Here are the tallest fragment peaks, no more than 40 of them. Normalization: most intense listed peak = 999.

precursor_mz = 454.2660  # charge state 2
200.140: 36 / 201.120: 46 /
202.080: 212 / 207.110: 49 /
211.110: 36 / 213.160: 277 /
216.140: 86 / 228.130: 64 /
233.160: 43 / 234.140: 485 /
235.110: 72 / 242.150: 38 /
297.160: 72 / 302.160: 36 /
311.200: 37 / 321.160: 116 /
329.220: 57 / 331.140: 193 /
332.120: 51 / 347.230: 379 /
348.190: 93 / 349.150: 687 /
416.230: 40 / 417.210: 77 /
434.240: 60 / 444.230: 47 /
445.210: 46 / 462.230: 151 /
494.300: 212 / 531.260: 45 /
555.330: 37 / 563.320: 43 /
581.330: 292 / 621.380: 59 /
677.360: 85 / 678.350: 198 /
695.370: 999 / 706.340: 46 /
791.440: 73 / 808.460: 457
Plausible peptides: {"VLNSFLSK": "99%"}
Elemental formula: C42H70N10O12
Precursor mass error: -0.0 ppm
Intensity explained: 67%
Bond coverage: 5 of 7
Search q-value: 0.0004
Precursor neutral mass: 906.517 Da
Specificity: one end was not made by the enzyme
Stretches of unproven order: L6-K8
Fragment annotation: 347.230: y3, 494.300: y4, 581.330: y5, 695.370: y6, 348.190: y6 2+, 808.460: y7, 213.160: b2, 329.220: y3-H2O, 563.320: y5-H2O, 677.360: y6-H2O, 678.350: y6-NH3, 791.440: y7-NH3, 235.110: int. SF, 331.140: int. NSF-H2O, 349.150: int. NSF

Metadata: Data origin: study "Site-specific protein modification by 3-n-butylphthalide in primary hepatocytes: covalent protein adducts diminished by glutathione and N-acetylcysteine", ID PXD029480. Species of origin: Rattus norvegicus. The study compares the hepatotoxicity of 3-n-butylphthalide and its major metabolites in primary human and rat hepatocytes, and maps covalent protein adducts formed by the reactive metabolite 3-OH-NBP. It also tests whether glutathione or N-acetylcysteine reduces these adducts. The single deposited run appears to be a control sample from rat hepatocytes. Digestion was done with trypsin. Source instrument: Q Exactive HF-X.